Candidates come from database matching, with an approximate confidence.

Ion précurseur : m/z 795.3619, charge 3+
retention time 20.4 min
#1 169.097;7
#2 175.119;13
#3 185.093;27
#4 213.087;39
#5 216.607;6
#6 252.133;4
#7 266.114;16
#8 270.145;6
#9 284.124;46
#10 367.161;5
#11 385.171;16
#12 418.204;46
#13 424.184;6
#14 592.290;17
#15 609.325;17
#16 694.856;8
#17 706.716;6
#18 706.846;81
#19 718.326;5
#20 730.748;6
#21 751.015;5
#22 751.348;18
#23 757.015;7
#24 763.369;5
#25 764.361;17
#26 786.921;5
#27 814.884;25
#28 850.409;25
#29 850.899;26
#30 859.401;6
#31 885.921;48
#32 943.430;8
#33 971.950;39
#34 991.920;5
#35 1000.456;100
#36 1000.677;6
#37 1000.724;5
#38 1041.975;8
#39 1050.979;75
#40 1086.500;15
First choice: DPATGGDAATDGATPARPTGADGGER, probability 0.99
Theoretical neutral mass: 2383.0636 Da
Explained intensity: 84%
Bond coverage: 14 of 25
Source protein: PLL-like beta propeller domain-containing protein (FRAAL2217, Q0RNM0)
Location: 35-60
Observed mass: 2383.064 Da
Cleavage: one end was not made by the enzyme
Residues whose order the peaks leave open: G12-T14, P15-D22, G23-E25
Peak assignments:
m/z 1000.456: y22^2+
m/z 706.846: y15^2+
m/z 1050.979: y23^2+
m/z 885.921: y19^2+
m/z 284.124: b3
m/z 418.204: y4
m/z 213.087: b2
m/z 971.950: y21^2+
m/z 185.093: a2
m/z 850.409: y18^2+
m/z 814.884: y17^2+
m/z 592.290: y12^2+
m/z 764.361: y16^2+
m/z 266.114: b3-H2O
m/z 385.171: b4
m/z 1086.500: y24^2+
m/z 175.119: y1
m/z 943.430: y20^2+
m/z 1041.975: y23-H2O^2+
m/z 169.097: internal PA
m/z 757.015: y25^3+
m/z 270.145: internal PAT
m/z 424.184: b5-H2O
m/z 367.161: b4-H2O
m/z 252.133: internal PAT-H2O

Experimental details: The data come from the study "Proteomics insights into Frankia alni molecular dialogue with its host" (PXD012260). Source organism: Frankia alni ACN14a. The sample: strain: ACN14a. Proteolysis was carried out with trypsin. Note that the instrument was Q Exactive.